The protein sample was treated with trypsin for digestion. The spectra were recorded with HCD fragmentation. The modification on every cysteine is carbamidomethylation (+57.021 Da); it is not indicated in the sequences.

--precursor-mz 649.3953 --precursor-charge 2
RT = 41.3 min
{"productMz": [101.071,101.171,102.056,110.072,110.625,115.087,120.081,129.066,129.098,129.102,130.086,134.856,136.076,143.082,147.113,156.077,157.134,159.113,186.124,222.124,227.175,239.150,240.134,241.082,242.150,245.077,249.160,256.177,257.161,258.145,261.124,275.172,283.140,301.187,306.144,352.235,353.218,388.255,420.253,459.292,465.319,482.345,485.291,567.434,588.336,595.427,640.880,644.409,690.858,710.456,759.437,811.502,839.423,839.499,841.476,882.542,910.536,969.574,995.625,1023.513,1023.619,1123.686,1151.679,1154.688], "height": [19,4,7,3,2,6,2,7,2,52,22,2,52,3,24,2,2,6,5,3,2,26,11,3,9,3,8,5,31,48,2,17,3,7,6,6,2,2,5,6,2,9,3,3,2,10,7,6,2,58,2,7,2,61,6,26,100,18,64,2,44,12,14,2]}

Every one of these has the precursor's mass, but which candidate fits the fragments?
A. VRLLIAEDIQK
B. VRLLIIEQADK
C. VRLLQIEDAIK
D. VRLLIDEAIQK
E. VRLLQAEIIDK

Answer: D

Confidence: near certain
Fragment matches:
101.07	Imm-Q
102.06	Imm-E
129.10	y1-H2O
130.09	y1-NH3
147.11	y1
227.18	internal-LL
239.15	b2-NH3
242.15	internal-IQ
245.08	internal-DE
256.18	b2
257.16	y2-H2O
258.15	y2-NH3
275.17	y2
352.24	b3-NH3
388.26	y3
420.25	b7++
459.29	y4
465.32	b4-NH3
482.35	b4
567.43	a5
588.34	y5
595.43	b5
640.88	parent-NH3++
710.46	b6
811.50	a7
839.50	b7
882.54	a8
910.54	b8
995.63	a9
1023.62	b9
1123.69	a10
1151.68	b10